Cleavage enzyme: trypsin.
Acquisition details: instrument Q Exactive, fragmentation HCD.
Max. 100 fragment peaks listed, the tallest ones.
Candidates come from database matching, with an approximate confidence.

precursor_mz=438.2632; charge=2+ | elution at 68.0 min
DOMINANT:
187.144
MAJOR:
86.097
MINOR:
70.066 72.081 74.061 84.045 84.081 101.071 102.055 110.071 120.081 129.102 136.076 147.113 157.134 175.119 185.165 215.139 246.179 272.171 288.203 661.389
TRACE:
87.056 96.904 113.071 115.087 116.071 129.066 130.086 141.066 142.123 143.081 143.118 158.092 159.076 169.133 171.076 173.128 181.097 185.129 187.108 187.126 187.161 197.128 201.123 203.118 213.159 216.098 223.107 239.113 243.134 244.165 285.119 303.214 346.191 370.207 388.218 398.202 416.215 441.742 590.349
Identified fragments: 147.113: y1 +K | 246.179: y2 +V | 590.349: y6 | 661.389: y7 +A | 215.139: b2 +TI | 129.102: y1-H2O | 130.086: y1-NH3 | 197.128: b2-H2O | 74.061: a1 | 187.144: a2 | 101.071: AG-CO internal | 129.066: AG internal | 157.134: IA-CO internal | 173.128: SL-CO internal | 185.129: IA internal | 185.165: LV-CO internal | 201.123: SL internal | 213.159: LV internal | 216.098: AGS internal | 72.081: immonium V | 84.081: immonium K-NH3 | 86.097: immonium L/I
Assignment: TIAGSSLVK
Est. probability: 0.95
Next best: nothing close
Modifications: none | Elemental formula: C38H70N10O13 | Theoretical neutral mass: 874.5124 Da | Cleavages seen: 4 of 8 | Neutral mass: 874.512 Da